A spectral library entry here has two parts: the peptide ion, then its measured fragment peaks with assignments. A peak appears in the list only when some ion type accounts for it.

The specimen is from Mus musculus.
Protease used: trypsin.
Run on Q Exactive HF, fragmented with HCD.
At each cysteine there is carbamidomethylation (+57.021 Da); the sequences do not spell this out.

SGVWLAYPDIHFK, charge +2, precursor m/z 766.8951
[1103.591, 142] y9
[990.502, 323] y8
[919.465, 251] y7
[756.402, 412] y6
[544.323, 209] y4
[543.291, 84] b5
[463.230, 129] internal-PDIH
[431.240, 292] y3
[430.205, 217] b4
[294.180, 86] y2
[244.128, 144] b3
[226.117, 129] b3-H2O
[159.091, 999] Imm-W
[147.112, 203] y1
[136.075, 734] Imm-Y
[130.086, 113] y1-NH3
[129.102, 326] y1-H2O
[120.081, 376] Imm-F
Est. probability: 99%

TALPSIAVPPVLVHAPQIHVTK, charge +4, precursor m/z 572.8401
[1030.575, 455] y9
[893.519, 308] y8
[822.487, 692] y7
[768.456, 958] y14^2
[719.931, 357] y13^2
[654.383, 252] b7
[583.342, 224] b6
[565.336, 245] y10^2
[512.638, 345] y14^3
[506.334, 505] internal-PPVLV
[484.286, 250] y4
[470.263, 297] b5
[452.250, 247] b5-H2O
[411.743, 288] y7^2
[407.264, 408] internal-PPVL
[369.212, 696] internal-ALPS
[347.228, 237] y3
[310.212, 388] internal-PVL
[298.175, 438] internal-LPS
[294.181, 408] internal-VPP
[286.176, 239] b3
[280.165, 419] internal-LPS-H2O
[248.161, 319] y2
[173.092, 685] b2
[147.112, 729] y1
[145.097, 374] a2
[130.086, 521] y1-NH3
[129.102, 999] y1-H2O
Est. probability: 99%

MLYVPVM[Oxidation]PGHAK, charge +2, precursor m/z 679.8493
[1050.563, 58] y10-CH4SO
[951.503, 61] y9
[887.511, 69] y9-CH4SO
[852.435, 485] y8
[788.438, 520] y8-CH4SO
[656.317, 106] y6
[592.315, 98] y6-CH4SO
[509.281, 546] y5
[426.721, 101] y8^2
[408.193, 428] b3
[363.175, 178] internal-PGHA
[355.205, 70] y3
[344.161, 87] internal-PVM[Oxidation]
[277.153, 82] internal-LY
[245.131, 999] b2
[217.136, 866] a2
[197.128, 84] internal-VP
[169.133, 113] internal-VP-CO
[147.112, 170] y1
[136.075, 720] Imm-Y
[130.086, 73] y1-NH3
[129.102, 215] y1-H2O
Est. probability: 99%